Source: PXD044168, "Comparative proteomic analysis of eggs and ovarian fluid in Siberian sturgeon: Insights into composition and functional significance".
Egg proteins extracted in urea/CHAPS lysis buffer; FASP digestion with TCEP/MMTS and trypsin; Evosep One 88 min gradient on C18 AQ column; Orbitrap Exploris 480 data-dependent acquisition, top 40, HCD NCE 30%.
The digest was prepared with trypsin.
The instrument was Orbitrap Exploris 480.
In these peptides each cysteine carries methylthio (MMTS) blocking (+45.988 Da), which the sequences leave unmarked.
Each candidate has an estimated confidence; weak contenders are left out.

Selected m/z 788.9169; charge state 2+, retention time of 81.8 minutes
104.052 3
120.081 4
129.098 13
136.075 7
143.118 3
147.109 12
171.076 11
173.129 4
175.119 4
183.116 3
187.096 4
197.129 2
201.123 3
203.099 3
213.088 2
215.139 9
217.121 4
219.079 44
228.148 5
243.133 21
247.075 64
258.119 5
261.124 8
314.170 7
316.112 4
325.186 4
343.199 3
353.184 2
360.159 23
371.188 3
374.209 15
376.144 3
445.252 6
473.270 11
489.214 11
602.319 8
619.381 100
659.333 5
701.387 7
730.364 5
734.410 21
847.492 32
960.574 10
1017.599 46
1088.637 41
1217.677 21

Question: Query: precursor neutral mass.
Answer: Mass (neutral) 1575.819 Da, computed as (m/z − 1.00728) × 2.

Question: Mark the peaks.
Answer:
imm(M) 104.052
imm(Y) 136.075
internal-DP 213.088
internal-LE-CO 215.139
a2 219.079
internal-LE 243.133
b2 247.075
internal-PY 261.124
internal-LEA 314.170
b3 360.159
internal-PYL 374.209
y5 619.381
y6 734.410
y7 847.492
y8 960.574
y9 1017.599
y10 1088.637
y11 1217.677

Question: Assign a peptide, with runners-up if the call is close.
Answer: DMLEAGILDPYLVK
Est. probability: 0.99